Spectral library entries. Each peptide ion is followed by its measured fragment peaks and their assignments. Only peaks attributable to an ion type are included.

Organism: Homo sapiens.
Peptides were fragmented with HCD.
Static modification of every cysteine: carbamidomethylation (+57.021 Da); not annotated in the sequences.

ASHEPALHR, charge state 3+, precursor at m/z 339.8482
Mz 312.181 Int 1000 "y2";
Mz 593.359 Int 662 "y5";
Mz 425.266 Int 546 "y3";
Mz 175.121 Int 500 "y1";
Mz 110.073 Int 477 "imm(H)";
Mz 287.159 Int 434 "y7+++";
Mz 267.112 Int 355 "internal HE";
Mz 425.183 Int 281 "b4";
Mz 316.170 Int 224 "y8+++";
Mz 593.273 Int 220 "b6";
Mz 225.101 Int 217 "internal SH";
Mz 352.699 Int 215 "y6-H2O++";
Mz 354.144 Int 203 "internal SHE";
Mz 496.305 Int 201 "y4";
Mz 156.594 Int 195 "y2++";
Mz 522.238 Int 180 "b5";
Mz 296.139 Int 153 "b3";
Mz 451.199 Int 146 "internal SHEP";
Mz 435.201 Int 143 "internal HEPA";
Mz 213.137 Int 140 "y3++";
Mz 722.404 Int 131 "y6";
Mz 297.183 Int 129 "y5++";
Mz 239.116 Int 120 "internal HE-CO";
Mz 249.101 Int 110 "internal HE-H2O";
Mz 131.083 Int 102 "a2";
Mz 278.128 Int 92 "b3-H2O";
Mz 159.078 Int 91 "b2";
Mz 295.154 Int 85 "y2-NH3";
Mz 430.234 Int 77 "y7++";
Mz 261.622 Int 71 "b5++";
Mz 294.170 Int 43 "y2-H2O";
Mz 397.186 Int 39 "a4";
Mz 197.105 Int 35 "internal SH-CO";
Mz 251.153 Int 35 "internal LH";
Mz 575.262 Int 34 "b6-H2O";
Mz 504.228 Int 33 "b5-H2O";
Mz 407.173 Int 32 "b4-H2O";
Mz 207.090 Int 31 "internal SH-H2O";
Mz 336.133 Int 28 "internal SHE-H2O";
Mz 112.089 Int 27 "imm(R-NH3)";
Mz 158.094 Int 27 "y1-NH3";
Mz 473.749 Int 26 "y8++";
Mz 408.238 Int 26 "y3-NH3"
Reliability: near certain, 99%

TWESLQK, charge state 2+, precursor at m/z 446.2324
Mz 604.330 Int 1000 "y5";
Mz 260.139 Int 951 "a2";
Mz 288.134 Int 409 "b2";
Mz 586.320 Int 376 "y5-H2O";
Mz 475.288 Int 333 "y4";
Mz 258.144 Int 317 "y2-NH3";
Mz 129.102 Int 181 "y1-H2O";
Mz 275.171 Int 171 "y2";
Mz 257.160 Int 160 "y2-H2O";
Mz 159.092 Int 144 "imm(W)";
Mz 242.150 Int 136 "internal LQ";
Mz 790.410 Int 113 "y6";
Mz 329.182 Int 112 "internal SLQ";
Mz 387.194 Int 111 "y6-NH3++";
Mz 388.255 Int 110 "y3";
Mz 147.113 Int 102 "y1";
Mz 130.086 Int 79 "y1-NH3";
Mz 270.124 Int 60 "b2-H2O";
Mz 201.123 Int 55 "internal SL";
Mz 199.071 Int 48 "internal ES-H2O";
Mz 173.128 Int 41 "internal SL-CO";
Mz 217.082 Int 33 "internal ES";
Mz 316.129 Int 33 "internal WE"
Reliability: near certain, 99%

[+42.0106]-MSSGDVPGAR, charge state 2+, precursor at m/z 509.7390
Mz 400.234 Int 1000 "y4";
Mz 499.304 Int 564 "y5";
Mz 671.354 Int 503 "y7";
Mz 845.419 Int 344 "y9";
Mz 758.386 Int 260 "y8";
Mz 347.123 Int 233 "internal SSGD";
Mz 174.060 Int 218 "b1";
Mz 146.065 Int 202 "a1";
Mz 614.332 Int 155 "y6";
Mz 383.207 Int 148 "y4-NH3";
Mz 175.121 Int 125 "y1";
Mz 243.082 Int 112 "b2-H2O";
Mz 147.078 Int 97 "internal SS-CO";
Mz 175.074 Int 97 "internal SS";
Mz 261.093 Int 90 "b2";
Mz 260.090 Int 72 "internal SGD";
Mz 502.165 Int 64 "b5-H2O";
Mz 330.115 Int 61 "b3-H2O";
Mz 129.067 Int 58 "internal GA";
Mz 303.180 Int 44 "y3"
Reliability: near certain, 99%